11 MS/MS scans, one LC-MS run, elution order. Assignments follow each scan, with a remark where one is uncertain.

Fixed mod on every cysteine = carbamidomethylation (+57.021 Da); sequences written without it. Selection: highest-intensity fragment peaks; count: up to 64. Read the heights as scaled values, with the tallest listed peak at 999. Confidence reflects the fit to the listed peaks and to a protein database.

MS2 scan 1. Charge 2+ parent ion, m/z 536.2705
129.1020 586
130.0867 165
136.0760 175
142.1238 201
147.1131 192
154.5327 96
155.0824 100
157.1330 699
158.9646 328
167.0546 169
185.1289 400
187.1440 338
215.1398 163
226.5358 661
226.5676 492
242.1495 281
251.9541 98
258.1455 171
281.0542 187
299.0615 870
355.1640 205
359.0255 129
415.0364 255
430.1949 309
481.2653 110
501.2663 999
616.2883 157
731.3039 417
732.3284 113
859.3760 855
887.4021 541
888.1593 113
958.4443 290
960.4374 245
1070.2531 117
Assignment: LAGVDDPEQK (99%)
Mods: none
Calculated mass: 1070.5244 Da
Explained intensity: 40%
Annotation: y1-H2O+ 129.1020, y1-NH3+ 130.0867, y1+ 147.1131, a2+ 157.1330, b2+ 185.1289, b3+ 242.1495, y2-NH3+ 258.1455, y4+ 501.2663, y5+ 616.2883, y8+ 887.4021, y9+ 958.4443

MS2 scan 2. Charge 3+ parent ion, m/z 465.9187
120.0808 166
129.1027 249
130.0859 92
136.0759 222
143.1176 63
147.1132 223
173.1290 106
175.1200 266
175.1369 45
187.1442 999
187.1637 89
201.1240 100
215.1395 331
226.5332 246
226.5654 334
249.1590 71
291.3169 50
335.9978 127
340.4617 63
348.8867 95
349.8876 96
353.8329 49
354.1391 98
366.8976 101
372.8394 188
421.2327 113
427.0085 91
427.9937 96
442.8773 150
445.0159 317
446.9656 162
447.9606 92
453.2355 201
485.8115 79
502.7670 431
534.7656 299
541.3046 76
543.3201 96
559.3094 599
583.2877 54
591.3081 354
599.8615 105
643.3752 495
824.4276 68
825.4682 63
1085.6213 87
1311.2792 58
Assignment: TLIYSGRPM[Oxidation]SVR (90%)
Mods: oxidation on M9
Calculated mass: 1394.7340 Da
Explained intensity: 43%
Annotation: imm. Y 136.0759, y1+ 175.1200, a2+ 187.1442, b2+ 215.1395, y8++ 453.2355, y9-CH4SO++ 502.7670, y9++ 534.7656, y10-CH4SO++ 559.3094, y10++ 591.3081

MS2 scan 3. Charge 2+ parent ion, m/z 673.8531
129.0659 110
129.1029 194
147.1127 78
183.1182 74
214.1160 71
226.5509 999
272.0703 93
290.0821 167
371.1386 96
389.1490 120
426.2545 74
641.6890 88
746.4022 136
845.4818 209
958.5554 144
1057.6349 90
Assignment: ECVIVVNDATVK (90%)
Mods: only the fixed ones
Calculated mass: 1345.6912 Da
Explained intensity: 48%
Annotation: y1-H2O+ 129.1029, y1+ 147.1127, b2-H2O+ 272.0703, b2+ 290.0821, b3-H2O+ 371.1386, b3+ 389.1490, y7+ 746.4022, y8+ 845.4818, y9+ 958.5554, y10+ 1057.6349

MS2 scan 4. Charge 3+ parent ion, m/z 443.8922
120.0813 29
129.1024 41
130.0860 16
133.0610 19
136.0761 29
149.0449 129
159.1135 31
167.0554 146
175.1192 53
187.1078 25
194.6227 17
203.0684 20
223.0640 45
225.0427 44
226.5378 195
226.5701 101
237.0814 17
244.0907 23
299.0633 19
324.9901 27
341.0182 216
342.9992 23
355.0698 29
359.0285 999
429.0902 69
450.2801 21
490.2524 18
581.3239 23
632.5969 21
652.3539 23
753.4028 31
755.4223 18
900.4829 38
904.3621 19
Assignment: VSDQFTAMFKR (90%)
Mods: none
Calculated mass: 1328.6547 Da
Explained intensity: 11%
Annotation: imm. F 120.0813, a2+ 159.1135, y1+ 175.1192, b2+ 187.1078, y3+ 450.2801, y4+ 581.3239, y5+ 652.3539, y6+ 753.4028, y7+ 900.4829

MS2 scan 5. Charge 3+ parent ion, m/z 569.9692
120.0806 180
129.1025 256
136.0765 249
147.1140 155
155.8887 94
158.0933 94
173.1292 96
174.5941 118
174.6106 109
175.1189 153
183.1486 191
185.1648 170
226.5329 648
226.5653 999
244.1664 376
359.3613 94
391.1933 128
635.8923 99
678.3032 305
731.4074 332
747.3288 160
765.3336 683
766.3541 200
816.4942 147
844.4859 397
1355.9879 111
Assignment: KFEVLGGLVSGTEESR (90%)
Mods: none
Calculated mass: 1706.8839 Da
Explained intensity: 39%
Annotation: imm. F 120.0806, y1-NH3+ 158.0933, y1+ 175.1189, y3+ 391.1933, y6+ 678.3032, b7+ 731.4074, y7-H2O+ 747.3288, y7+ 765.3336, a8+ 816.4942, b8+ 844.4859

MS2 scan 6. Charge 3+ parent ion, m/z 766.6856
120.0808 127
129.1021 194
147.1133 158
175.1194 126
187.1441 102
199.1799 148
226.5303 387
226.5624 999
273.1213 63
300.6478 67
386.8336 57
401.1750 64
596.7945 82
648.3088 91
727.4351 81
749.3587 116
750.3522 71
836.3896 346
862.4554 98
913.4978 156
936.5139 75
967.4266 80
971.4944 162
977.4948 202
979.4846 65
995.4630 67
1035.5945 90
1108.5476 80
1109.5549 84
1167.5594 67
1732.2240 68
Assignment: GTLKVDIEDMDNMSTDNLMR (90%)
Mods: none
Calculated mass: 2297.0338 Da
Explained intensity: 22%
Annotation: y1+ 175.1194, y5+ 648.3088, b7+ 727.4351, y6+ 749.3587, y7+ 836.3896, y8+ 967.4266, b9+ 971.4944

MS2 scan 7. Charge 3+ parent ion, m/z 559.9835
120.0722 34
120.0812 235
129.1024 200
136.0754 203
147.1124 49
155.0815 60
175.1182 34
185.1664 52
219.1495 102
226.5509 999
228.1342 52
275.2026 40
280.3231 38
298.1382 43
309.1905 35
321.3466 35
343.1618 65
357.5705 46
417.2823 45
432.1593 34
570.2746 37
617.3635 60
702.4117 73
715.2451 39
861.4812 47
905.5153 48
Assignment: EAPGLVHLMIAASLQK (90%)
Mods: none
Calculated mass: 1676.9284 Da
Explained intensity: 16%
Annotation: y1-H2O+ 129.1024, y1+ 147.1124, b3+ 298.1382, y6++ 309.1905, y6+ 617.3635, y8+ 861.4812

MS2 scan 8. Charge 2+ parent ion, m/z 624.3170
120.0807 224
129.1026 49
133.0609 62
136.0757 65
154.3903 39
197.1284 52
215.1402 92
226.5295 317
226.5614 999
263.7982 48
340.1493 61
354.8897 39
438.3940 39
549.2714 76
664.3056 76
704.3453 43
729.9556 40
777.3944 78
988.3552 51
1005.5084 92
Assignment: EIDLLDWTSR (90%)
Mods: none
Calculated mass: 1246.6194 Da
Explained intensity: 19%
Annotation: a2+ 215.1402, b3-H2O+ 340.1493, y4+ 549.2714, y5+ 664.3056, y6+ 777.3944, y8+ 1005.5084

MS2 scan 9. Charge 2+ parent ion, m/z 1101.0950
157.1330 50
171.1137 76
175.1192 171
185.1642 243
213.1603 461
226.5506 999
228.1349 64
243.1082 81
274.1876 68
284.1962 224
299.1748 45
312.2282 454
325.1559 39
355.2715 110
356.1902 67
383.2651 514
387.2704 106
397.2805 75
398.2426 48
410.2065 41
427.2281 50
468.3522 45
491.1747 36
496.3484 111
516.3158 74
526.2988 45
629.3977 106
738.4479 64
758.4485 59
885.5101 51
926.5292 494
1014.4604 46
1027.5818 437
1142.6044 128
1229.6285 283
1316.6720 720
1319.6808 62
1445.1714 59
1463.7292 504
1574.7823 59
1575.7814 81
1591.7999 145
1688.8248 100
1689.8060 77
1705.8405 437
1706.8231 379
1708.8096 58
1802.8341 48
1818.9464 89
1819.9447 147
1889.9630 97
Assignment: LVVLAVANTM[Oxidation]DLPERVMTGR (40%); alternatively LVVLAVANTMDLPERVM[Oxidation]TGR (20%)
Annotation (top candidate): y1+ 175.1192, a2+ 185.1642, b2+ 213.1603, internal-VLA 284.1962, b3+ 312.2282, internal-VVLA 383.2651, a5+ 468.3522, b5+ 496.3484, y15-NH3+ 1688.8248, y15+ 1705.8405, y17+ 1889.9630

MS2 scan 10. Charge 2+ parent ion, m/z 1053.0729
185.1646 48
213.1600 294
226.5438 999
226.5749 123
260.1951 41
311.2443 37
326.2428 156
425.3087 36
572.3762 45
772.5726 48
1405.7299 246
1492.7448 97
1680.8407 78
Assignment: VLIVSTSPYSEDEIAQIIK (90%)
Mods: none
Calculated mass: 2104.1304 Da
Explained intensity: 46%
Annotation: a2+ 185.1646, b2+ 213.1600, y2+ 260.1951, b3+ 326.2428, b4+ 425.3087, y5+ 572.3762, y12+ 1405.7299, y13+ 1492.7448, y15+ 1680.8407

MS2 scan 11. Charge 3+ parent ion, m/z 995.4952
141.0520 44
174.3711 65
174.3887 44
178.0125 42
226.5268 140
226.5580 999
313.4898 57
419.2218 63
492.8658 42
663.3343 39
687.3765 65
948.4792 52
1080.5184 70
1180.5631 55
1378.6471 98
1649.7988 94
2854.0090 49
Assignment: AYALIVSQLMSASPSSPTTMSSSPNTSIR (60%)
Annotation: b4+ 419.2218, y6+ 687.3765, y9+ 948.4792, y11+ 1180.5631, y13+ 1378.6471, y16+ 1649.7988

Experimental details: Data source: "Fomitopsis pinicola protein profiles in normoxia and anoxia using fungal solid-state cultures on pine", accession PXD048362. The sample originates from Fomitopsis pinicola. Shotgun proteomics compared the brown-rot fungus Fomitopsis pinicola grown in solid-state culture on pine wood under normoxia (air) and anoxia (nitrogen). The aim was to characterise the molecular changes, including wood-degrading enzymes, induced by each atmosphere. The proteins were cleaved with trypsin. Note that the instrument was Orbitrap Exploris 480.